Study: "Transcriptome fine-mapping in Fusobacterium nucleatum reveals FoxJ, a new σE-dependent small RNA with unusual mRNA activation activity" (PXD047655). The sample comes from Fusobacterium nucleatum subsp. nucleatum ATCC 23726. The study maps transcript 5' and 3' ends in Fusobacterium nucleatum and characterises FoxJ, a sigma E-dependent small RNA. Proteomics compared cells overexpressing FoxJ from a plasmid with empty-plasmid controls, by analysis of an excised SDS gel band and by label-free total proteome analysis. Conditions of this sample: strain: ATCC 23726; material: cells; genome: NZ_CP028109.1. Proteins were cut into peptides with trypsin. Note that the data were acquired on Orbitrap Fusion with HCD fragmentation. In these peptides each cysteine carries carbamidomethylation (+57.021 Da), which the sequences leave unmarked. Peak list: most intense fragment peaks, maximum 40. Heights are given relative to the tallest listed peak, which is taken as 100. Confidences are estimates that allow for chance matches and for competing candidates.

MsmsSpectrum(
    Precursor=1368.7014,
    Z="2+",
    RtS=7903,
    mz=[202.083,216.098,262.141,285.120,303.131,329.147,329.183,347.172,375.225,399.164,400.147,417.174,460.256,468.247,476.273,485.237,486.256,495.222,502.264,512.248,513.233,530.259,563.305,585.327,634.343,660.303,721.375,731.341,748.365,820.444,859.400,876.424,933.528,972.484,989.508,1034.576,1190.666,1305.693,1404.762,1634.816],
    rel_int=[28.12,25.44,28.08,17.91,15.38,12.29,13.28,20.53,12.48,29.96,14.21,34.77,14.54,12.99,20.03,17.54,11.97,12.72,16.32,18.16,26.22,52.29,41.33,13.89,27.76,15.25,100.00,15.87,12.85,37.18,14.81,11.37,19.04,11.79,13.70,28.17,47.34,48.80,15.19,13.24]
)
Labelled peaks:
202.083 b2
216.098 internal-NT
262.141 y2
285.120 b3-H2O
303.131 b3
329.183 internal-TNI
347.172 internal-FAQ
375.225 y3
399.164 b4-H2O
400.147 b4-NH3
417.174 b4
460.256 internal-IFAQ
476.273 y4
502.264 a5
512.248 b5-H2O
513.233 b5-NH3
530.259 b5
563.305 y5
634.343 y6
660.303 b6-NH3
721.375 y7
731.341 b7-NH3
748.365 b7
820.444 y8
859.400 b8-NH3
876.424 b8
933.528 y9
972.484 b9-NH3
989.508 b9
1034.576 y10
1190.666 y12
1305.693 y13
1404.762 y14
1634.816 y16
Proposed peptides:
- SNTNIFAQLIDDVN(+0.98)GVTLVSASTIDK (very high, 99%)
Modifications: deamidation on N14
Molecular formula: C118H194N30O44
Mass error: +0.6 ppm
Cleavages seen: 20 of 25
Precursor neutral mass: 2735.388 Da
Residues whose order the peaks leave open: S1-N2, F6-A7, G15-V16, D25-K26